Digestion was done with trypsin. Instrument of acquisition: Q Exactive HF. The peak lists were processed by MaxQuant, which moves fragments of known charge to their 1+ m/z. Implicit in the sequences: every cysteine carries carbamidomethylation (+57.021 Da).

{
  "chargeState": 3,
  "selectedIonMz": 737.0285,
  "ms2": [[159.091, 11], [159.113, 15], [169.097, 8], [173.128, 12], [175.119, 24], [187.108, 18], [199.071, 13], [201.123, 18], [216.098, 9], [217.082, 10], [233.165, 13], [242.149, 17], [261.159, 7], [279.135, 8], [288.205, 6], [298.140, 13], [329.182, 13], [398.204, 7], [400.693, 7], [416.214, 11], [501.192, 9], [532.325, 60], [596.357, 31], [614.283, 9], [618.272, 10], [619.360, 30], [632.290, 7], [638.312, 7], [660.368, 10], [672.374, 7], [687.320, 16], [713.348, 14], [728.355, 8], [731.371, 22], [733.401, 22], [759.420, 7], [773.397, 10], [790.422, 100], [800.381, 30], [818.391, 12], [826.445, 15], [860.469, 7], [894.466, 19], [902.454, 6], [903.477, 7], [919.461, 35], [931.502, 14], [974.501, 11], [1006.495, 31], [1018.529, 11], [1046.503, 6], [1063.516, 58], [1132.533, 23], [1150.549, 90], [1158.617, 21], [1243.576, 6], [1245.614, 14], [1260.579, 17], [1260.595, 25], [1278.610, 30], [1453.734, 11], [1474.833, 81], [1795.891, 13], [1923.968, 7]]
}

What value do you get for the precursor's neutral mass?
The value is 2208.064 Da, the product of (m/z − 1.00728) and 3.

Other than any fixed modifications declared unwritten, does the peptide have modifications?
No, nothing to report.

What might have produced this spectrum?
VSESSGALSLQSGSEGNSPFIR (99%)

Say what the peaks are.
175.119 y1, 288.205 y2, 532.325 y4, 619.360 y5, 733.401 y6, 790.422 y7, 919.461 y8, 1006.495 y9, 1063.516 y10, 1150.549 y11, 1278.610 y12, 187.108 b2, 618.272 b7, 818.391 b9, 773.397 y7-NH3, 1046.503 y10-NH3, 1132.533 y11-H2O, 1260.595 y12-H2O, 169.097 b2-H2O, 298.140 b3-H2O, 713.348 b8-H2O, 800.381 b9-H2O, 159.113 a2, 173.128 internal-LS-CO, 199.071 internal-SE-H2O, 201.123 internal-LS, 216.098 internal-QS, 217.082 internal-SE, 233.165 internal-FI-CO, 242.149 internal-LQ, 261.159 internal-FI, 329.182 internal-SLQ, 416.214 internal-SLQS

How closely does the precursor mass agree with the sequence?
The calculated m/z is 737.0292, so the error is -1.0 ppm.

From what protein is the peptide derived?
WRKY transcription factor 1 (WRKY1, Q9SI37), residues 85 to 106 (shared; other genes: 3).

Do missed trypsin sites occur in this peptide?
Zero missed sites.